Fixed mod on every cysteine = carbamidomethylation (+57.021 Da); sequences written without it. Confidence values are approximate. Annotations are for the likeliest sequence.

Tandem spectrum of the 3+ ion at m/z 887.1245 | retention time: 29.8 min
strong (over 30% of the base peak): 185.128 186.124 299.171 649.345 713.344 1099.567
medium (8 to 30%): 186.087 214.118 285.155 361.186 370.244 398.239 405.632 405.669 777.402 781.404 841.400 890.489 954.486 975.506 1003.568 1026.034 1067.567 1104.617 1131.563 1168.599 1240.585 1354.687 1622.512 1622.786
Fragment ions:
b2	185.128
internal-AN	186.087
internal-NV-CO	186.124
internal-NV	214.118
internal-ANV	285.155
b3	299.171
internal-NVF	361.186
a4	370.244
b4	398.239
y5-CH4SO	649.345
y5	713.344
y6-CH4SO	777.402
y6	841.400
y7-CH4SO	890.489
y7	954.486
y8-CH4SO	1003.568
y8	1067.567
y18-CH4SO 2+	1099.567
y9-CH4SO	1104.617
y18 2+	1131.563
b12	1354.687
Possible peptides:
- IANVFTNAFRYGHTLIQPFM[+15.9949]FR - very likely
Matched intensity: 82%
Bonds covered: 8 of 21
Protein match: Myeloperoxidase (MPO, P05164)
Location: 490-511
Species: Homo sapiens

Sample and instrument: Taxon: Homo sapiens. Quantitative label-free proteomics of neutrophil extracellular trap (NET) proteins released by ultra-pure neutrophils stimulated with PMA (NOX2-dependent) or the calcium ionophore A23187 (NOX2-independent) for 4 h. These runs hold NETs from three healthy donors, each stimulated with both agonists; the wider study also compares rheumatoid arthritis and lupus neutrophils. Conditions of this sample: material: neutrophil extracellular trap proteins (nuclease-released); treatment: PMA (phorbol 12-myristate 13-acetate); dose: 50 nM; time: 4 h stimulation; medium: RPMI 1640 with 2% human AB serum. Digested with trypsin. Spectra from Q Exactive.